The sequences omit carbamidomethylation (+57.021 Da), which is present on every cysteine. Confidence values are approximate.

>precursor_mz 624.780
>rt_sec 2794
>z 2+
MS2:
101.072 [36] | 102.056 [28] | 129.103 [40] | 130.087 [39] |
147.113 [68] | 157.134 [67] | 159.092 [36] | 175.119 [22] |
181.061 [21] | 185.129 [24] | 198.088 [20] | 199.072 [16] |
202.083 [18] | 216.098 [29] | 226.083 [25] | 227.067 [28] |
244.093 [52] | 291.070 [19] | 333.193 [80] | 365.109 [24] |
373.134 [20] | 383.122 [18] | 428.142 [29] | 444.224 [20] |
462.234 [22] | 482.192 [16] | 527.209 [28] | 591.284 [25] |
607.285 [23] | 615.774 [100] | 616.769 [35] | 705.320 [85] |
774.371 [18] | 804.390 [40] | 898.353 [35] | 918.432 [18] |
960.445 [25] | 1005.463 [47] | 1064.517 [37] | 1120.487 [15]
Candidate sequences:
* QDSNVNEEWK, probability 0.99
Mods: none
Elemental formula: C52H77N15O21
Monoisotopic mass: 1247.5418 Da
Intensity explained: 71%
Cleavages seen: 9 of 9
Neutral mass: 1247.545 Da
Assigned peaks: 101.072 = a1 | 102.056 = E immonium | 129.103 = y1-H2O | 130.087 = y1-NH3 | 147.113 = y1 | 159.092 = W immonium | 202.083 = internal SN | 216.098 = a2 | 226.083 = b2-H2O | 227.067 = b2-NH3 | 244.093 = b2 | 333.193 = y2 | 373.134 = internal NEE | 428.142 = b4-NH3 | 444.224 = y3-H2O | 462.234 = y3 | 527.209 = b5-NH3 | 591.284 = y4 | 615.774 = parent-H2O++ | 705.320 = y5 | 804.390 = y6 | 898.353 = b8-H2O | 918.432 = y7 | 1005.463 = y8 | 1120.487 = y9

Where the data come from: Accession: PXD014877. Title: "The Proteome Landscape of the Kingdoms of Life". Sample details: organism: Gallus gallus; fraction: high-pH fraction 7. Proteins were subjected to digestion with trypsin. The spectra come from Q Exactive, and fragmentation was by HCD.